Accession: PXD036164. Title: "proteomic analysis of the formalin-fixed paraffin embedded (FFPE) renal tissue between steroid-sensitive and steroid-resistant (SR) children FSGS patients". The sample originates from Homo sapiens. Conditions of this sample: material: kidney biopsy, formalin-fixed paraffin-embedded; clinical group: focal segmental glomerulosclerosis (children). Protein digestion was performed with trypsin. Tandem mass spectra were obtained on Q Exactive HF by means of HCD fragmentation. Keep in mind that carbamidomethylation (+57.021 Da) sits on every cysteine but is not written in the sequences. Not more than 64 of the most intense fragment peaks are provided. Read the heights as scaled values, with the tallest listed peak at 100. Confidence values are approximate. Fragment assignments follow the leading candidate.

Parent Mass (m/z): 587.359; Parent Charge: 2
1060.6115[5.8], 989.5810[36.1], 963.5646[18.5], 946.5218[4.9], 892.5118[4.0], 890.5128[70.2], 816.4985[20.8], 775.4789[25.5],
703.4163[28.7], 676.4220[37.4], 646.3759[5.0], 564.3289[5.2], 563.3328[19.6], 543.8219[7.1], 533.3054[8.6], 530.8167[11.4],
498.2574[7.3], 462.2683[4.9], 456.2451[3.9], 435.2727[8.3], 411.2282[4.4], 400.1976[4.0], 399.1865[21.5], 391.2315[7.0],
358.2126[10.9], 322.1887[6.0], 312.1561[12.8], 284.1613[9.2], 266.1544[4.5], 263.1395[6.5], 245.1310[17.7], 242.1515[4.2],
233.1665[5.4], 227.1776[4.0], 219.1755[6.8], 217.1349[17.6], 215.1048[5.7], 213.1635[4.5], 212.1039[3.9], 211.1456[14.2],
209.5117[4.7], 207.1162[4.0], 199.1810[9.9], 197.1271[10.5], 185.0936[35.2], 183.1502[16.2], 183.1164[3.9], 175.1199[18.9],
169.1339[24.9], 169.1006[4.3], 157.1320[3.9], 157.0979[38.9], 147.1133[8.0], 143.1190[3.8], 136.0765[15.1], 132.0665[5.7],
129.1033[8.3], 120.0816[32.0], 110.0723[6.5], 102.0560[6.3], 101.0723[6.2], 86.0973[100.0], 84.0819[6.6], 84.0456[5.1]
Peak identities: y1 +R 175.12, y4 +LSS 462.27, y5 +A 533.31, y7 +GL 703.42, y8 +L 816.50, y9 +F 963.56, y10 +P 1060.61, y10++ 530.82, b2 +LP 211.15, b3 +F 358.21, y9-NH3 946.52, a2 183.15, GLA internal 242.15, immonium L/I 86.10, immonium F 120.08
Candidates, best first:
1. LPFLGLALSSR (confident, 99%)
PTMs: none | Calculated mass: 1172.6917 Da | Source protein: General transcription and DNA repair factor IIH helicase subunit XPD (ERCC2, P18074) | Taxon: Homo sapiens
Probably mixed in: SPVDVLQIFR, charge 2, m/z 587.34; its peaks: b2 185.09, b3 284.16, y2 322.19, b4 399.19, y3 435.27, b5 498.26, y4 563.33, y7 890.51, y8 989.58